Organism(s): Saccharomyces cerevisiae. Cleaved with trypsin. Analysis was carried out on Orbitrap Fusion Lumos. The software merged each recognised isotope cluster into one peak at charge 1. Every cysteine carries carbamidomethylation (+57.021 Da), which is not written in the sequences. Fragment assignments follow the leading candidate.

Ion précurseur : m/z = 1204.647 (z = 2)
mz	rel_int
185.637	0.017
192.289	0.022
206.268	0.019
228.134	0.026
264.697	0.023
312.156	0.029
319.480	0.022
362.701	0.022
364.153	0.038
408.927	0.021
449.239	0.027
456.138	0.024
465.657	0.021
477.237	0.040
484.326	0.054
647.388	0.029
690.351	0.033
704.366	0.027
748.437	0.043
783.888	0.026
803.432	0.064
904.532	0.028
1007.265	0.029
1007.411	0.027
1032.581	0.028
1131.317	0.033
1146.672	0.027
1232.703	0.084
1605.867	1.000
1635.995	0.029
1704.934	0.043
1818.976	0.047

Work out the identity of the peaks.
y4 at 484.326, y5 at 647.388, y6 at 748.437, y8 at 904.532, y9 at 1032.581, y11 at 1232.703, y14 at 1605.867, y15 at 1704.934, y16 at 1818.976, b4 at 477.237, b6 at 704.366, b7 at 803.432, b3-H2O at 312.156, a4 at 449.239, int. LN at 228.134, int. SEF at 364.153

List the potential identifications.
ISEFLNVPFESLQGVTYPVLR, probability 0.99

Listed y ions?
y4, y5, y6, y8, y9, y11, y14, y15 and y16.

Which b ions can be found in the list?
b4, b6 and b7.

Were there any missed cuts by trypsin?
There are none.